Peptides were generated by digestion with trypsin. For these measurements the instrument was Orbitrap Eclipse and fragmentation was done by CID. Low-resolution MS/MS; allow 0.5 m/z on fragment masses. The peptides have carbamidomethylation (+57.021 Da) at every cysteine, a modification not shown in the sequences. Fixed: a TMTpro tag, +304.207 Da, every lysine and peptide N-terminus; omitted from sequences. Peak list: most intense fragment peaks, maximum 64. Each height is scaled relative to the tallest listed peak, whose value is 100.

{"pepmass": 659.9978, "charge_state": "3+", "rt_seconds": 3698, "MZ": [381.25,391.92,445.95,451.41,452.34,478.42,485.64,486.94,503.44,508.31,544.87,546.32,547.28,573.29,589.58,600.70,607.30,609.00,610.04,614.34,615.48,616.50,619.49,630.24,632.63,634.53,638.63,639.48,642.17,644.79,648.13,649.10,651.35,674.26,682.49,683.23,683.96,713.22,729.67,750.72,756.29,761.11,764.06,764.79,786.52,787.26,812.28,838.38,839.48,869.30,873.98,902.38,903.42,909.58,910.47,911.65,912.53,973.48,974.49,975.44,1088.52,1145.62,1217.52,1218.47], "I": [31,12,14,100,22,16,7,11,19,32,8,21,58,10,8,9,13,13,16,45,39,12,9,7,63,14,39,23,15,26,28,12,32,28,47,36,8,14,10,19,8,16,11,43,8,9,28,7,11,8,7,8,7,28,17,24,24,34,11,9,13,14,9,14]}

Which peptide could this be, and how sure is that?
1. FYEGTADEM(ox)YK (99%)

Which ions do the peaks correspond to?
451.41 (y1), 614.34 (y2), 381.25 (y3 2+), 445.95 (y4 2+), 503.44 (y5 2+), 589.58 (y7 2+), 682.49 (y9 2+), 764.06 (y10 2+), 902.38 (b5), 973.48 (b6), 1088.52 (b7), 544.87 (b7 2+), 1217.52 (b8), 683.23 (b9 2+), 764.79 (b10 2+), 478.42 (b6-H2O 2+), 974.49 (b6 isotope)

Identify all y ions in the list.
y1, y2, y3, y4, y5, y7, y9 and y10.